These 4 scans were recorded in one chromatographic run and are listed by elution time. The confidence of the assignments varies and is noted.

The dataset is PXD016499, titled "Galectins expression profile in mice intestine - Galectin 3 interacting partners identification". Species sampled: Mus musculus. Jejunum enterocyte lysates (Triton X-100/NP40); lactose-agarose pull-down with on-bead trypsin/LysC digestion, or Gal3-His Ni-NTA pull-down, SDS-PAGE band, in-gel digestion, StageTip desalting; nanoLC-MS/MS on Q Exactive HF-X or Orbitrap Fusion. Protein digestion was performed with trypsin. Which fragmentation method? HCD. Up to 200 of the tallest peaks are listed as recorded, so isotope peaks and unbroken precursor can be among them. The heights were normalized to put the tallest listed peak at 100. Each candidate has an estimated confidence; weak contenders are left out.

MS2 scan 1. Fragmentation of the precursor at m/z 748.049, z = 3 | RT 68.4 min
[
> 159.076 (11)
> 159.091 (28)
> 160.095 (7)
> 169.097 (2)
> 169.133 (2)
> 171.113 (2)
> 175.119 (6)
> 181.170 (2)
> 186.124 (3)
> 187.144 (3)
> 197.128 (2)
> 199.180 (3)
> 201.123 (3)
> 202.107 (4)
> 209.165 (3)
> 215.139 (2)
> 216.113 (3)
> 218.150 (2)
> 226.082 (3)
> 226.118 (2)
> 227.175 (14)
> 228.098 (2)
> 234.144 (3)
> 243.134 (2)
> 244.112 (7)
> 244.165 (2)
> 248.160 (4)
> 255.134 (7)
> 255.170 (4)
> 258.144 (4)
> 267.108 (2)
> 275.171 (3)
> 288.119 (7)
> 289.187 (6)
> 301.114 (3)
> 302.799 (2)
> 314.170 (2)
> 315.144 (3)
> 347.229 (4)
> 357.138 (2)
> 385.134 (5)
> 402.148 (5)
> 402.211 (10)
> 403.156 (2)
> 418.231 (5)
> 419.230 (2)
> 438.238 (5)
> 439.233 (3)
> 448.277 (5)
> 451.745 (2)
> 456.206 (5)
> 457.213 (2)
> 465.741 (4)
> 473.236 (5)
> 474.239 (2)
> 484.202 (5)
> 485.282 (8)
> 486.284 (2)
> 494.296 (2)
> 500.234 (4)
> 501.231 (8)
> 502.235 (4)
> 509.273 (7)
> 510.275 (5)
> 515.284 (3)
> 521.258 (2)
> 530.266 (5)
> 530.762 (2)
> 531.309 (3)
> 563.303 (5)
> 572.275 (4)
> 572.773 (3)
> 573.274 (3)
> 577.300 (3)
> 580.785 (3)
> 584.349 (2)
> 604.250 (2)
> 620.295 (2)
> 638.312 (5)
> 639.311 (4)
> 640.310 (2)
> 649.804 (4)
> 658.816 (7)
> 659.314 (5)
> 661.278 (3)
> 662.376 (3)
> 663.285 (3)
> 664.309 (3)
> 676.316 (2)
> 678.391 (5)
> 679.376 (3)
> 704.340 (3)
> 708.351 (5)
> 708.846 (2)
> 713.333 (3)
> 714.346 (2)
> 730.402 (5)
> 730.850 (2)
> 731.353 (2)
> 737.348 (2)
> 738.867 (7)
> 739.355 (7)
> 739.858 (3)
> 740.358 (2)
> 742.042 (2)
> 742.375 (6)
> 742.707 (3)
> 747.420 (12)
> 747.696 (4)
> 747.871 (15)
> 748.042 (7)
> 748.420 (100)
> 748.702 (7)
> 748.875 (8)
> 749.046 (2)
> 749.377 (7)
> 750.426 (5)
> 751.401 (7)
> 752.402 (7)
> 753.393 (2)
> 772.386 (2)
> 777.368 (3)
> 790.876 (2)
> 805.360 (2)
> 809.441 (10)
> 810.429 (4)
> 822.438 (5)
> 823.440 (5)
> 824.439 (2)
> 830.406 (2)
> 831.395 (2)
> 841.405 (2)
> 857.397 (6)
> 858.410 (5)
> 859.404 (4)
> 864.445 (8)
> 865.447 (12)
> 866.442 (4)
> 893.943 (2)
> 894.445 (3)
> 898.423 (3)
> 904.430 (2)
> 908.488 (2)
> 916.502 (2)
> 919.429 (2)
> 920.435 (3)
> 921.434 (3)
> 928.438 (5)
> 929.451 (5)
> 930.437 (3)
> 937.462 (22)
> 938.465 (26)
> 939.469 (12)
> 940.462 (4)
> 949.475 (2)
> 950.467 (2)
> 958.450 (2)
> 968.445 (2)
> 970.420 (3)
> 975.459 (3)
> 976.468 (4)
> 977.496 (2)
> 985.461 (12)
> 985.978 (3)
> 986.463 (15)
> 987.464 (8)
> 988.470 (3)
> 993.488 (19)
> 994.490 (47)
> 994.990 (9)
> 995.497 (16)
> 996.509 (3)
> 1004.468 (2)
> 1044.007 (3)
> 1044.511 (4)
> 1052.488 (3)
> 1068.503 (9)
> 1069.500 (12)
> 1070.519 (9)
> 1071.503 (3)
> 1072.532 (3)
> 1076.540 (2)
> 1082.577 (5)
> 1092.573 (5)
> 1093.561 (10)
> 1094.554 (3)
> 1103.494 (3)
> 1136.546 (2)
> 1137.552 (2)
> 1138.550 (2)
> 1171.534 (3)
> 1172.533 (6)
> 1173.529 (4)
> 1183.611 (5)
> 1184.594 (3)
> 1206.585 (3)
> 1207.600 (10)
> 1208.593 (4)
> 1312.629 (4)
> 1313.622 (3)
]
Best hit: [Acetyl]-LVSNHSLHETSSVFVDSLTK (prob. 35%)
Neutral mass: 2241.125 Da
Annotated peaks: 227.175 -> a2, 248.160 -> y2, 255.170 -> b2, 438.238 -> b4-H2O, 448.277 -> y4, 465.741 -> b8++, 521.258 -> b9-H2O++, 530.266 -> b9++, 530.762 -> b9++ iso1, 563.303 -> y5, 572.275 -> b10-NH3++, 572.773 -> b10-NH3++ iso1, 573.274 -> b10-NH3++ iso2, 580.785 -> b10++, 658.816 -> b12-H2O++, 659.314 -> b12-H2O++ iso1, 662.376 -> y6, 708.351 -> b13-H2O++, 708.846 -> b13-H2O++ iso1, 742.042 -> precursor-H2O+++, 742.375 -> precursor-NH3+++, 742.707 -> precursor-NH3+++ iso1, 809.441 -> y7, 893.943 -> y16++, 894.445 -> y16++ iso1, 985.978 -> y18-NH3++, 994.490 -> y18++, 994.990 -> y18++ iso1, 995.497 -> y18++ iso2, 1082.577 -> y10, 1183.611 -> y11

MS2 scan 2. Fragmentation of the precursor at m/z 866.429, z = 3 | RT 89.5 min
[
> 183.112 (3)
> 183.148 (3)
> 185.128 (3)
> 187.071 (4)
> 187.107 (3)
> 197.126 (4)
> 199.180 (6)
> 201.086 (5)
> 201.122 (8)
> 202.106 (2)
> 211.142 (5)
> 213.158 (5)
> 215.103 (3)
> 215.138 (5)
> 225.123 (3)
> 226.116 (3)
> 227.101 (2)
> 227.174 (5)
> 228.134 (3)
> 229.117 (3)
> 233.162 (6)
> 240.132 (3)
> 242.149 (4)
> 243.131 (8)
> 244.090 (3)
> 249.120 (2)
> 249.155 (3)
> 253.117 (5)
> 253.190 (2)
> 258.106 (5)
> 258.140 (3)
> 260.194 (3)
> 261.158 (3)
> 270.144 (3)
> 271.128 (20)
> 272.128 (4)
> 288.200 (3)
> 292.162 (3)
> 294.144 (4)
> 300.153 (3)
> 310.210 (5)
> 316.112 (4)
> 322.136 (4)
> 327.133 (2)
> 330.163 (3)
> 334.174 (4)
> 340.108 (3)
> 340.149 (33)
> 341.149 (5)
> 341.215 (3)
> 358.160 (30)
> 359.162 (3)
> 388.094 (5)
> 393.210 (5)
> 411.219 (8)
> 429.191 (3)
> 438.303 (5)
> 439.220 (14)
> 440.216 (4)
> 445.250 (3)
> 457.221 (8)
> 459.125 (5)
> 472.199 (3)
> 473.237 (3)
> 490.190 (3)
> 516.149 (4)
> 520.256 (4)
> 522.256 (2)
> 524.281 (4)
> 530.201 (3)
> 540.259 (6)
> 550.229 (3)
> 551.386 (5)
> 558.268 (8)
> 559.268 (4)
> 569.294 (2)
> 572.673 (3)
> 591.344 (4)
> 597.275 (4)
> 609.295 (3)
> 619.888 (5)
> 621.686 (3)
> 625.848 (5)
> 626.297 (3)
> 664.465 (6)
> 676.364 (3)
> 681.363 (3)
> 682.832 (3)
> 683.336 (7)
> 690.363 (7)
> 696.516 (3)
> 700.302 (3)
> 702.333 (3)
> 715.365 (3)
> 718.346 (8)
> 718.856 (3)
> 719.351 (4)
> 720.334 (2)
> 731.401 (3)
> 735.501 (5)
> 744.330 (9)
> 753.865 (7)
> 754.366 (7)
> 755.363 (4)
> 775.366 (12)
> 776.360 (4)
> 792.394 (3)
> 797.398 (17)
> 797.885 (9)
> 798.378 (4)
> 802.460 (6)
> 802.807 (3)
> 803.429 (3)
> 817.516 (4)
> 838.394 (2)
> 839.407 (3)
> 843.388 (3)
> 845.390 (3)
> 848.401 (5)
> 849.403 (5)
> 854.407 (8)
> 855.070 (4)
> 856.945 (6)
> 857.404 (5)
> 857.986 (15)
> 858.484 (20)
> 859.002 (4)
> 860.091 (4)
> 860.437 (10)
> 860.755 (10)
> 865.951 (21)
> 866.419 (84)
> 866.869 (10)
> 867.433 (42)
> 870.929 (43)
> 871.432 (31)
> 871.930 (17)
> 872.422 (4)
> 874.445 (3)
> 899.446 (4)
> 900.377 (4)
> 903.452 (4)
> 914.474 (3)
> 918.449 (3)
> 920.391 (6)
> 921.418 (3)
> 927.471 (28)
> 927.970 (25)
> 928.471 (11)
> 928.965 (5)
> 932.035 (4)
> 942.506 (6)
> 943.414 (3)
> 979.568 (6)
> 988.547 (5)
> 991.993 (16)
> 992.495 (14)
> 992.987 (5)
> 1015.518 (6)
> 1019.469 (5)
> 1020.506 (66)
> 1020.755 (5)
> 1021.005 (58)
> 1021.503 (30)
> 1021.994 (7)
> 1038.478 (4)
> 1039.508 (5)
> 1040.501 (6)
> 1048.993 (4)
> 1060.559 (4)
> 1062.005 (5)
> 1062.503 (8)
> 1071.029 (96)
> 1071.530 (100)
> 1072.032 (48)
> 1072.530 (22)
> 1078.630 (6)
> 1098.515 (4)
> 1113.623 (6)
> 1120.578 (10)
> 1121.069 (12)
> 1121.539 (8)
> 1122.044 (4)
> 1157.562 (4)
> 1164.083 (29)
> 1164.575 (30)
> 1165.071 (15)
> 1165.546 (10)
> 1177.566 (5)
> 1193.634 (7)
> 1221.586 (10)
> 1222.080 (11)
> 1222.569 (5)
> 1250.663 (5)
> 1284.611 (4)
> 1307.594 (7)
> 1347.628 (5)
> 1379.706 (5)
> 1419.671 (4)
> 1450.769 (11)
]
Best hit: [Acetyl]-IDSVTGEIFSAAPLDRETESVYR (prob. 80%)
Neutral mass: 2596.265 Da
Annotated peaks: 183.112 -> int VT-H2O, 183.148 -> int PL-CO, 187.071 -> int GE, 187.107 -> int SV, 201.122 -> int VT, 211.142 -> int PL, 229.117 -> int LD, 233.162 -> int IF-CO, 240.132 -> int AAP, 243.131 -> a2, 253.117 -> b2-H2O, 261.158 -> int IF, 271.128 -> b2, 300.153 -> int GEI, 330.163 -> a3, 340.149 -> b3-H2O, 341.149 -> b3-H2O iso1, 358.160 -> b3, 359.162 -> b3 iso1, 439.220 -> b4-H2O, 457.221 -> b4, 520.256 -> y8++, 524.281 -> y4, 540.259 -> b5-H2O, 558.268 -> b5, 559.268 -> b5 iso1, 597.275 -> b6-H2O, 682.832 -> y11++, 744.330 -> b7, 753.865 -> y13++, 754.366 -> y6, 755.363 -> y6 iso1, 797.398 -> y14++, 839.407 -> b8-H2O, 860.437 -> precursor-H2O+++, 860.755 -> precursor-NH3+++, 870.929 -> y15++, 871.432 -> y15++ iso1, 871.930 -> y15++ iso2, 918.449 -> y16-H2O++, 927.471 -> y16++, 927.970 -> y16++ iso1, 928.471 -> y16++ iso2, 928.965 -> y16++ iso3, 991.993 -> y17++, 992.495 -> y17++ iso1, 1020.506 -> y18++, 1021.005 -> y18++ iso1, 1021.503 -> y18++ iso2, 1039.508 -> y8, 1062.005 -> y19-H2O++, 1062.503 -> y19-NH3++, 1071.029 -> y19++, 1071.530 -> y19++ iso1, 1072.032 -> y19++ iso2, 1072.530 -> y19++ iso3, 1120.578 -> y20++, 1121.539 -> b21-H2O++, 1122.044 -> b21-H2O++ iso1, 1164.083 -> y21++, 1164.575 -> y21++ iso1, 1165.071 -> y21++ iso2, 1221.586 -> y22++, 1222.080 -> y22++ iso1, 1347.628 -> y11-NH3

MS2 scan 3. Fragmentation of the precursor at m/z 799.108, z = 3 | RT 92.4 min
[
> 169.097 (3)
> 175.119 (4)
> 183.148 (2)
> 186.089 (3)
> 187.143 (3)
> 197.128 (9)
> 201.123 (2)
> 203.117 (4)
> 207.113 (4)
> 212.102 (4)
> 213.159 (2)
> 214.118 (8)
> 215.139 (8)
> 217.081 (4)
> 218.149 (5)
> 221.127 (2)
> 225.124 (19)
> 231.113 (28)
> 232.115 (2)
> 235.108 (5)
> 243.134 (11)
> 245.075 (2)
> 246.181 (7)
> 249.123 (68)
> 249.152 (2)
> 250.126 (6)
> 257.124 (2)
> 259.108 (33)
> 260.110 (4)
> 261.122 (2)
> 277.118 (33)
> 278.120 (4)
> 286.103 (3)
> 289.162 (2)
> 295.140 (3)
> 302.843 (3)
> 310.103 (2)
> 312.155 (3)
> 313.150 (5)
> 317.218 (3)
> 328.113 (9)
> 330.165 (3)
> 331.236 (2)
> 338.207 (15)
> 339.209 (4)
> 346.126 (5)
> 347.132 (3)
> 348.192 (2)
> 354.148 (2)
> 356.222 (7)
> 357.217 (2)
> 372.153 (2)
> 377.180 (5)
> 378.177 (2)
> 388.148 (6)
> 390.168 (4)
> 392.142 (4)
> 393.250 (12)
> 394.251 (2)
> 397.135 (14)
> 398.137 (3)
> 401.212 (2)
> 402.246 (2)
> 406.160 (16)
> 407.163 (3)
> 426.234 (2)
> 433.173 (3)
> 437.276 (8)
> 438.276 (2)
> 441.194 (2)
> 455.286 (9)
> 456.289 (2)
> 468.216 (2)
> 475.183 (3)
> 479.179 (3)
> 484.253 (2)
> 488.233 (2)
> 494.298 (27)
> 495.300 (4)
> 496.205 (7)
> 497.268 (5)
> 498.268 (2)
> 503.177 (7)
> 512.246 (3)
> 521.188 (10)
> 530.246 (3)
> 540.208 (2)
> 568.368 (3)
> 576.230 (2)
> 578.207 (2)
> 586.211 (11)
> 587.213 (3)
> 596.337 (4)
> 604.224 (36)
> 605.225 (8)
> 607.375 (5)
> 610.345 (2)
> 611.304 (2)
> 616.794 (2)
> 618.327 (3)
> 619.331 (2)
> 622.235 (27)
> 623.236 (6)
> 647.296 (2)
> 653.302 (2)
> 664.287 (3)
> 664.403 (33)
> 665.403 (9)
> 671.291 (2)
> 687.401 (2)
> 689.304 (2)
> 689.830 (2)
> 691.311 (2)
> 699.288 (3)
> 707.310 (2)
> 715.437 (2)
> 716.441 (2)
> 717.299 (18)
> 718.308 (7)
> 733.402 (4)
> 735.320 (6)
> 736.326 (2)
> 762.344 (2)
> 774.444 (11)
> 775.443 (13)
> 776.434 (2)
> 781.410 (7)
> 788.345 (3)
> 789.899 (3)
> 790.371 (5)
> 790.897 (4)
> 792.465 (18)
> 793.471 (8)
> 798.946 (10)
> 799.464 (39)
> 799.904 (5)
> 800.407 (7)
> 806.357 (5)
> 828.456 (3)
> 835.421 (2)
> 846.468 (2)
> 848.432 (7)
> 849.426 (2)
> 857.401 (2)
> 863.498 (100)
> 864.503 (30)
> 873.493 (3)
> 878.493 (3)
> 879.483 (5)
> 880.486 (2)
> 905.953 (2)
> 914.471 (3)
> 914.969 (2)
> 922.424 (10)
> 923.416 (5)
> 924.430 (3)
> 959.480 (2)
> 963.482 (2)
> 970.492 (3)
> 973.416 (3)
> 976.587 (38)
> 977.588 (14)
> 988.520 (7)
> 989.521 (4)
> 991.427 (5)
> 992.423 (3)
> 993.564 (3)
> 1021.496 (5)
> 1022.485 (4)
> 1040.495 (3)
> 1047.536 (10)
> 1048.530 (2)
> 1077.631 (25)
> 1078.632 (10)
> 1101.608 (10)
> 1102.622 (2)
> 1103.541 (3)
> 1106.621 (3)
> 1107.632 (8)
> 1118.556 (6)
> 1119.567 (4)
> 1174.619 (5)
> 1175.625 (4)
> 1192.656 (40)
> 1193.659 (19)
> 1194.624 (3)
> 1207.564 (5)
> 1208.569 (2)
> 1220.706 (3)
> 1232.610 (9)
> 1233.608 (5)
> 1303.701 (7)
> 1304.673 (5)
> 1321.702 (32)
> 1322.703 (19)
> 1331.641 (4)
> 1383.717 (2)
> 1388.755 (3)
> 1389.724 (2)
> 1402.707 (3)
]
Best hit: [Acetyl]-SLLVIPNTLAVNAAQDSTDLVAK (prob. 85%)
Chemical formula: C105H179N27O36 | Calculated mass: 2394.3006 Da | Backbone bonds with an ion: 12 of 22 | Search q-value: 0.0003 | Neutral mass: 2394.302 Da
Annotated peaks: 201.123 -> y2-NH3, 215.139 -> a2, 218.149 -> y2, 225.124 -> b2-H2O, 243.134 -> b2, 257.124 -> int NAA, 295.140 -> int PNT-H2O, 312.155 -> int TDL-H2O, 313.150 -> int PNT, 317.218 -> y3, 330.165 -> int TDL, 338.207 -> b3-H2O, 339.209 -> b3-H2O iso1, 356.222 -> b3, 426.234 -> int IPNT, 437.276 -> b4-H2O, 438.276 -> b4-H2O iso1, 455.286 -> b4, 456.289 -> b4 iso1, 497.268 -> int PNTLA, 498.268 -> int PNTLA iso1, 568.368 -> b5, 596.337 -> int PNTLAV, 733.402 -> y7, 848.432 -> y8, 863.498 -> b8-NH3, 864.503 -> b8-NH3 iso1, 905.953 -> y18-NH3++, 914.471 -> y18++, 914.969 -> y18++ iso1, 959.480 -> y9-NH3, 1047.536 -> y10, 1118.556 -> y11, 1119.567 -> y11 iso1, 1232.610 -> y12, 1233.608 -> y12 iso1, 1402.707 -> y14

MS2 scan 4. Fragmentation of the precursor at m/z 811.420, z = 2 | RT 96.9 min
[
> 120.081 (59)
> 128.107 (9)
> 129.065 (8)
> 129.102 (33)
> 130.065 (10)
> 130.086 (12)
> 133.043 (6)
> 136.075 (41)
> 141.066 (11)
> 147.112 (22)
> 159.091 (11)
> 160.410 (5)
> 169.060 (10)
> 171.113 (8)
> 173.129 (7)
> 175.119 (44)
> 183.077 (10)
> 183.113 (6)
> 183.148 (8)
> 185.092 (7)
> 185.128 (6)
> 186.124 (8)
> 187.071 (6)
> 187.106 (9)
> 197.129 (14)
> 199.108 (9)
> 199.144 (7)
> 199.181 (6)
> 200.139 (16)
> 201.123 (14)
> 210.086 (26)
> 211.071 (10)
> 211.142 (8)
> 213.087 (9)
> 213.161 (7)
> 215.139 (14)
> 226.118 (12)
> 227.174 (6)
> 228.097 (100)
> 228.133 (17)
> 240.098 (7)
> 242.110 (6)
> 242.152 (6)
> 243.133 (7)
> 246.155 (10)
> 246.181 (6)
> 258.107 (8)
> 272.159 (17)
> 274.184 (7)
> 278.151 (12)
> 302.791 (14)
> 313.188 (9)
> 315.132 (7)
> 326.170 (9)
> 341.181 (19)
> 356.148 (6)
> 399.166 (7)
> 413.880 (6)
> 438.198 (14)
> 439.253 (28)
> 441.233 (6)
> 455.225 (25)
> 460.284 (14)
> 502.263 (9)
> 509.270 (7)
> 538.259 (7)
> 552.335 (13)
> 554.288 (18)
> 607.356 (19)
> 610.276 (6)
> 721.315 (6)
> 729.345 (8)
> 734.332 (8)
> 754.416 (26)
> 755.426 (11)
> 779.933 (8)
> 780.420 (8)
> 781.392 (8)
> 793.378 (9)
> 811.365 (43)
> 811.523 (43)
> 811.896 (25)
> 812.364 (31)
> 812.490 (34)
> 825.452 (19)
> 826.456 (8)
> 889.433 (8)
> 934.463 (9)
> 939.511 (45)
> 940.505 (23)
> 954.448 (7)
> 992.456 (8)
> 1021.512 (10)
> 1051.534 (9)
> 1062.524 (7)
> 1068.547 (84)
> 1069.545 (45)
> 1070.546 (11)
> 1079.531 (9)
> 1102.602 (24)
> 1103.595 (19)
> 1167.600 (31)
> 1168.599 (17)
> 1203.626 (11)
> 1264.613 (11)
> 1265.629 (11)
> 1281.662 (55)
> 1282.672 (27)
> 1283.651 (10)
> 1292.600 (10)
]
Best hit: [Acetyl]-ANINVENAFFTLAR (prob. 80%)
Neutral mass: 1620.825 Da
Annotated peaks: 120.081 -> Imm-F, 175.119 -> y1, 185.128 -> int LA, 197.129 -> int TL-H2O, 200.139 -> int NI-CO, 210.086 -> b2-H2O, 211.071 -> b2-NH3, 215.139 -> int TL, 228.097 -> b2, 228.133 -> int NI, 246.155 -> y2, 313.188 -> a3, 341.181 -> b3, 438.198 -> b4-NH3, 455.225 -> b4, 460.284 -> y4, 554.288 -> b5, 607.356 -> y5, 754.416 -> y6, 755.426 -> y6 iso1, 825.452 -> y7, 826.456 -> y7 iso1, 939.511 -> y8, 1051.534 -> y9-NH3, 1068.547 -> y9, 1069.545 -> y9 iso1, 1070.546 -> y9 iso2, 1167.600 -> y10, 1168.599 -> y10 iso1, 1264.613 -> y11-NH3, 1281.662 -> y11, 1282.672 -> y11 iso1